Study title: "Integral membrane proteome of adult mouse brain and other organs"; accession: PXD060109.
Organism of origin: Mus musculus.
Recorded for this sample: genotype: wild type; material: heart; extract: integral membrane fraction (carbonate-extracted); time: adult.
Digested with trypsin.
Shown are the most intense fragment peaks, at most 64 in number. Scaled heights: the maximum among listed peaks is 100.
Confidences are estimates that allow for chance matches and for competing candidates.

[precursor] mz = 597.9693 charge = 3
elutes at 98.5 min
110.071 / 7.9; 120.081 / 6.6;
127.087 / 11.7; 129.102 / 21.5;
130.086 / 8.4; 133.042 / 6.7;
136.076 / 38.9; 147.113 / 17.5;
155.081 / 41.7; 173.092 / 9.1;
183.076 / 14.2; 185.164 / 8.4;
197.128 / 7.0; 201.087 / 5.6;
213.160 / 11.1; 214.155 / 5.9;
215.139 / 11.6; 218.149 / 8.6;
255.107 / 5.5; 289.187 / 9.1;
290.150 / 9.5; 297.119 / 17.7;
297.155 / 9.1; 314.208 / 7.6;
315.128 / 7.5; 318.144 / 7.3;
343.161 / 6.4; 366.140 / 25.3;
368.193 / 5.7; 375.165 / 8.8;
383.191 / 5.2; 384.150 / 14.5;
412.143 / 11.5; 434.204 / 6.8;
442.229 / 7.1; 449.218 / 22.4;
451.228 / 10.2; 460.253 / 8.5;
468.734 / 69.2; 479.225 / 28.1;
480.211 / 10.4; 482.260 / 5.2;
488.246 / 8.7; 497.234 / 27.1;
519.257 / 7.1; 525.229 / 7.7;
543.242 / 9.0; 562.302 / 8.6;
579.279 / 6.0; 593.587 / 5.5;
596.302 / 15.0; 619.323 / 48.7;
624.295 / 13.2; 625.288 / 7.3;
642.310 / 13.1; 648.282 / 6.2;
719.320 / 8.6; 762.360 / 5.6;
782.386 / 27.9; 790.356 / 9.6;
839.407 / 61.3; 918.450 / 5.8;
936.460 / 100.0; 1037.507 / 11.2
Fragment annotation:
mz,ion
127.087,internal PG-CO
129.102,y1-H2O
130.086,y1-NH3
133.042,immonium C(cam)
136.076,immonium Y
147.113,y1
155.081,internal PG
173.092,a2
183.076,b2-H2O
185.164,internal IV-CO
197.128,internal IT-H2O
201.087,b2
213.160,internal IV
215.139,internal IT
218.149,y2
289.187,y3
297.119,b3-H2O
314.208,internal VIT
315.128,b3
318.144,internal PGY
343.161,internal NS(+27.99)I
375.165,internal PGYG
412.143,b4-H2O
442.229,internal NS(+27.99)IV
449.218,y4
468.734,y9^2
488.246,internal PGYGL
519.257,y10^2
525.229,b5-H2O
543.242,b5
562.302,y5
619.323,y6
624.295,b6-H2O
625.288,b6-NH3
642.310,b6
648.282,internal PGYGLC(+57.02)
782.386,y7
839.407,y8
936.460,y9
1037.507,y10
Call: EANS(+27.99)IVITPGYGLC(+57.02)AAK
Conf.: likely
Could also be: none
Measured neutral mass: 1790.886 Da